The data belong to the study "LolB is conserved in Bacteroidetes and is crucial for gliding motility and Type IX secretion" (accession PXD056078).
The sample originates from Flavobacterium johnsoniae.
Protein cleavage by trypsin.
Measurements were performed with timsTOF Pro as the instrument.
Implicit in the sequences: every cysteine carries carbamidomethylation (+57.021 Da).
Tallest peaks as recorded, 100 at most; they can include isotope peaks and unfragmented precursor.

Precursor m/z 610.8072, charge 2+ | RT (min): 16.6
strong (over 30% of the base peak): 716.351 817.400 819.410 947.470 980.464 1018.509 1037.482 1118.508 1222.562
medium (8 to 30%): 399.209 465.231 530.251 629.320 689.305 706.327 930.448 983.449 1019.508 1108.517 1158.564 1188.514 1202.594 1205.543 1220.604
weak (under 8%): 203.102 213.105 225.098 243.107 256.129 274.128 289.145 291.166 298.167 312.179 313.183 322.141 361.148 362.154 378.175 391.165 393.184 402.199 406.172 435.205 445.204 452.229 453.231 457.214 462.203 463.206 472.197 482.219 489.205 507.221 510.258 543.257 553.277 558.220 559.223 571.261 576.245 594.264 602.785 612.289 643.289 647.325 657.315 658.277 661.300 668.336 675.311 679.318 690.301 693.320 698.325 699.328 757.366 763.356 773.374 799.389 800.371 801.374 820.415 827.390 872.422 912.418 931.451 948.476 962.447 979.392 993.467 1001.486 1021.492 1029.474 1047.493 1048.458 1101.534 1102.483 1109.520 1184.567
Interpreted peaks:
| m/z | ion |
|---|---|
| 203.102 | b2 |
| 256.129 | b3-H2O |
| 402.199 | b4 |
| 435.205 | y3-NH3 |
| 452.229 | y3 |
| 465.231 | y7-H2O++ |
| 553.277 | y4 |
| 668.336 | b6 |
| 689.305 | y5-NH3 |
| 706.327 | y5 |
| 819.410 | y6 |
| 820.415 | y6 M+1 |
| 930.448 | y7-NH3 |
| 931.451 | y7-NH3 M+1 |
| 947.470 | y7 |
| 948.476 | y7 M+1 |
| 1001.486 | y8-NH3 |
| 1018.509 | y8 |
| 1019.508 | y8 M+1 |
| 1029.474 | b9-NH3 |
| 1101.534 | y9-H2O |
| 1220.604 | p |
Putative peptide: TTAQIH[Oxidation]TNYR - probable, 90%
Modified residues: oxidation on H6
Calculated monoisotopic mass: 1219.5945 Da
Precursor mass error: +4.3 ppm
Share of listed intensity explained: 26%
Taxon: Flavobacterium johnsoniae